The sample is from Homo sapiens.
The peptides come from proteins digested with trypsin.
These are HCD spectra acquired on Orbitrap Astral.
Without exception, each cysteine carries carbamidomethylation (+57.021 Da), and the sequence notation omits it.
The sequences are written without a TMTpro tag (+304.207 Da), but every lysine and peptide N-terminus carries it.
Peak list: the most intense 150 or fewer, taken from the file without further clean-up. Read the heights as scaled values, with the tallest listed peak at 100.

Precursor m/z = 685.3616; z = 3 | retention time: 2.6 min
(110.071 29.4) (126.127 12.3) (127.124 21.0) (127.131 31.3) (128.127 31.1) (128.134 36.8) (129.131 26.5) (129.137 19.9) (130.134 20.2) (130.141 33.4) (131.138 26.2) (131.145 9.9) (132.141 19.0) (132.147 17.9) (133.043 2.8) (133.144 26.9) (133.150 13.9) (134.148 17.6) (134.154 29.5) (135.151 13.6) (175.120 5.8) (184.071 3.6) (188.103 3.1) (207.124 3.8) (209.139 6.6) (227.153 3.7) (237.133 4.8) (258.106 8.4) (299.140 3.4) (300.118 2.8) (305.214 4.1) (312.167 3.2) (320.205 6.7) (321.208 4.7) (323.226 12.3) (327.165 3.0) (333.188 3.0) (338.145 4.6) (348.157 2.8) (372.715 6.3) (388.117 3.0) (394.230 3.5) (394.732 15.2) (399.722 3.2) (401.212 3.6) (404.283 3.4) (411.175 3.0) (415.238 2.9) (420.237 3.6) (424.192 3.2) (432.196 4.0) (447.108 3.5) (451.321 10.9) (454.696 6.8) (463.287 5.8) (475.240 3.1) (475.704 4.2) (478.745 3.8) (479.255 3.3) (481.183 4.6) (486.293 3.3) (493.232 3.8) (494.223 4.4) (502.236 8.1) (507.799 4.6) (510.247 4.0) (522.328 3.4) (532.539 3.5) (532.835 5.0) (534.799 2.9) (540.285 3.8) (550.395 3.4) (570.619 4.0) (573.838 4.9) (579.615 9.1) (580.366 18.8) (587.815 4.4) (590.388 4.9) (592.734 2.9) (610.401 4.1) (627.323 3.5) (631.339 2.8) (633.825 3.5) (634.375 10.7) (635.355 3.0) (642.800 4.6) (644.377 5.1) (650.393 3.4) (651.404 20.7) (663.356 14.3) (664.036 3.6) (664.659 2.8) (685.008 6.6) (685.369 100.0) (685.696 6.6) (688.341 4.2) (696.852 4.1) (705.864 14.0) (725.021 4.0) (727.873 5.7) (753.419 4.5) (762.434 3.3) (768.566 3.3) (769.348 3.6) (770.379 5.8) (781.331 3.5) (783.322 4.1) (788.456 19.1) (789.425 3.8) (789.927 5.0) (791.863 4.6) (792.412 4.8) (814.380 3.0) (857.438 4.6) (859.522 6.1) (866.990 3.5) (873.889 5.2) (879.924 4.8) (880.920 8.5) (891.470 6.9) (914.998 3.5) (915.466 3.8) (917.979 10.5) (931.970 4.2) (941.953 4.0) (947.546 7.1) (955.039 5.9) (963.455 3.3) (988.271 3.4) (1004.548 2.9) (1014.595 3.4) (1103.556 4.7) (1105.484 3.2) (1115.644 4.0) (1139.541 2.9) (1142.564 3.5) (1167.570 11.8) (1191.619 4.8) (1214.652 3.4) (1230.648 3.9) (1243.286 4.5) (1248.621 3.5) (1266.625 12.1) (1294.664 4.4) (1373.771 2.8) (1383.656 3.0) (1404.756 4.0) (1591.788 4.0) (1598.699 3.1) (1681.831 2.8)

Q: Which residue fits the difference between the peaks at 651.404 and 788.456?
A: Delta = 137.052; match: histidine (H) (residue mass 137.059).

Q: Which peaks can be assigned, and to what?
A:
110.071  imm. H
126.127  tag reporter
127.124  tag reporter
127.131  tag reporter
128.127  tag reporter
128.134  tag reporter
129.131  tag reporter
129.137  tag reporter
130.134  tag reporter
130.141  tag reporter
131.138  tag reporter
131.145  tag reporter
132.141  tag reporter
132.147  tag reporter
133.144  tag reporter
133.150  tag reporter
134.148  tag reporter
134.154  tag reporter
135.151  tag reporter
305.214  tag ion
338.145  internal-HAE
394.732  y4^2+
420.237  b1
451.321  y1
580.366  y2
634.375  b3
651.404  y3
664.036  p-64^3+
762.434  b4
788.456  y4
891.470  b5
1103.556  b7-64
1167.570  b7
1248.621  b8-18
1266.625  b8

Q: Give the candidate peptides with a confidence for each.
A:
1. DLTQEM(+15.99)EVHAEK (0.99)

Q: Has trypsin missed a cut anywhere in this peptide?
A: No, none.

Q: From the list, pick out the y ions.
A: y1, y2, y3 and y4.